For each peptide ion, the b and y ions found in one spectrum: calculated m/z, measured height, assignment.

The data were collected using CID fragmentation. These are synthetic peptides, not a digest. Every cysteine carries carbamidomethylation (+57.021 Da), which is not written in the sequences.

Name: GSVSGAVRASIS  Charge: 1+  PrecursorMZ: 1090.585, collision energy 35
459.22=2 "b6"
533.30=2 "y5"
558.29=2 "b7"
632.37=2 "y6"
703.41=1 "y7"
714.39=33 "b8"
760.43=8 "y8"
785.43=7 "b9"
847.46=6 "y9"
872.46=25 "b10"
946.53=7 "y10"
985.54=100 "b11"
1033.56=1 "y11"

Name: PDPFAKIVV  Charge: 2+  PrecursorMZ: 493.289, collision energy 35
213.09=49 "b2"
217.15=6 "y2"
265.19=1 "y5 2+"
310.14=1 "b3"
328.67=5 "b6 2+"
330.24=2 "y3"
385.22=3 "b7 2+"
387.25=75 "y7 2+"
434.75=29 "b8 2+"
444.76=11 "y8 2+"
457.21=7 "b4"
458.33=5 "y4"
528.25=13 "b5"
529.37=9 "y5"
656.34=19 "b6"
676.44=5 "y6"
769.42=8 "b7"
773.49=100 "y7"
868.49=9 "b8"
888.52=4 "y8"

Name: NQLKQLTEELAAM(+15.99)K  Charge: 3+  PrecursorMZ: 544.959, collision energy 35
243.11=19 "b2"
294.15=6 "y2"
339.68=3 "y6 2+"
356.19=11 "b3"
363.22=3 "b6 2+"
365.19=26 "y3"
404.20=10 "y7 2+"
413.74=21 "b7 2+"
436.22=49 "y4"
454.72=20 "y8 2+"
478.26=16 "b8 2+"
484.29=3 "b4"
511.27=23 "y9 2+"
549.31=3 "y5"
575.29=1 "y10 2+"
599.33=34 "b10 2+"
612.35=6 "b5"
634.85=14 "b11 2+"
639.34=20 "y11 2+"
670.36=6 "b12 2+"
678.35=23 "y6"
695.88=100 "y12 2+"
725.43=11 "b6"
743.88=17 "b13 2+"
807.39=23 "y7"
826.48=9 "b7"
908.44=6 "y8"
955.52=4 "b8"
1084.56=4 "b9"

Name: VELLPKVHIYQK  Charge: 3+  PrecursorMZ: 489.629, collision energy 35
229.12=14 "b2"
342.20=5 "b3"
438.23=2 "y3"
455.29=2 "b4"
458.78=1 "b8 2+"
506.80=30 "y8 2+"
551.32=2 "y4"
563.34=16 "y9 2+"
619.88=100 "y10 2+"
684.41=17 "y11 2+"
688.38=1 "y5"

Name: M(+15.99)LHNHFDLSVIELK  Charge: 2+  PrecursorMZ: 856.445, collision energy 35
260.20=5 "y2"
389.24=5 "y3"
398.19=5 "b3"
456.20=5 "b7 2+"
502.32=10 "y4"
512.23=10 "b4"
556.25=10 "b9 2+"
601.39=5 "y5"
605.79=18 "b10 2+"
649.29=10 "b5"
657.86=3 "y11 2+"
662.33=23 "b11 2+"
688.42=8 "y6"
726.39=100 "y12 2+"
782.93=8 "y13 2+"
783.39=23 "b13 2+"
796.36=8 "b6"
801.51=33 "y7"
911.38=26 "b7"
916.53=13 "y8"
1024.47=13 "b8"
1063.60=23 "y9"
1111.50=5 "b9"
1200.66=23 "y10"
1210.57=13 "b10"
1314.71=18 "y11"
1323.65=18 "b11"
1451.76=5 "y12"
1452.69=21 "b12"
1565.78=3 "b13"

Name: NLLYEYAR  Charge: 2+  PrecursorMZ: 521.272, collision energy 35
175.12=1 "y1"
228.13=27 "b2"
246.16=2 "y2"
341.22=51 "b3"
407.71=2 "y6 2+"
409.22=6 "y3"
464.25=3 "y7 2+"
504.28=13 "b4"
538.26=19 "y4"
633.32=3 "b5"
701.33=100 "y5"
796.39=2 "b6"
814.41=90 "y6"